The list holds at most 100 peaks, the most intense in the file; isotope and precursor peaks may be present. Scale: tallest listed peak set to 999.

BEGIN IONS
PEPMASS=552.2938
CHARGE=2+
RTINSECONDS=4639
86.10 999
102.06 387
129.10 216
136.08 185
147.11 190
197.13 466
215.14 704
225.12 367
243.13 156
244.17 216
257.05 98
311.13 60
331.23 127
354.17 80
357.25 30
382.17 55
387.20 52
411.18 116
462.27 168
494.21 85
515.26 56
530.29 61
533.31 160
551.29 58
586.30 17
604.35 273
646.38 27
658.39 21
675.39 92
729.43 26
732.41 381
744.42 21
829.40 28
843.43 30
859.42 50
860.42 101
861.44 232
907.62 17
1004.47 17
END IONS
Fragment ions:
* 86.10 = imm L/I
* 102.06 = a1
* 129.10 = y1-H2O
* 147.11 = y1
* 215.14 = a2
* 225.12 = b2-H2O
* 243.13 = b2
* 331.23 = y3
* 354.17 = b3-H2O
* 387.20 = int. AAML
* 411.18 = b4-H2O
* 462.27 = y4
* 533.31 = y5
* 604.35 = y6
* 675.39 = y7
* 732.41 = y8
* 861.44 = y9
First choice: ELEGAAAMLAK, probability 0.99
Modified residues: none
Elemental formula: C47H82N12O16S
Monoisotopic mass: 1102.5692 Da
Precursor mass error: +3.4 ppm
Explained intensity: 73%
Bond coverage: 8 of 10
Taxon: Caenorhabditis elegans
Precursor neutral mass: 1102.573 Da
Residues whose order the peaks leave open: E1-L2, L9-A10

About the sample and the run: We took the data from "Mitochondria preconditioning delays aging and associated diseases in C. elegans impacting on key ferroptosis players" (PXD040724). Taxonomy: Caenorhabditis elegans. Conditions of this sample: material: whole worms; extract: tryptic digest of worm lysate. Digestion protease: trypsin. Measured on Q Exactive.